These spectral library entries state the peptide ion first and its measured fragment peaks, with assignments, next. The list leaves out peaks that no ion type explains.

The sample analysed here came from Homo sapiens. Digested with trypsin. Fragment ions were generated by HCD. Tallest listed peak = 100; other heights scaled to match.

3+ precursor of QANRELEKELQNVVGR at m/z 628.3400
1. 101.071(47) a1
2. 102.055(59) immonium E
3. 158.092(31) y1-NH3
4. 175.119(100) y1
5. 232.140(26) y2
6. 331.209(33) y3
7. 430.280(29) y4
8. 476.255(23) b8-H2O++
9. 540.776(29) b9-H2O++
10. 541.274(34) b9-NH3++
11. 544.321(87) y5
12. 549.782(26) b9++
13. 599.283(21) b5
14. 655.356(40) y6-NH3
15. 695.356(23) b6-NH3
16. 785.463(72) y7
17. 823.408(20) b7-H2O
18. 824.387(48) b7-NH3
19. 841.418(81) b7
20. 914.508(49) y8
Reliability: 0.99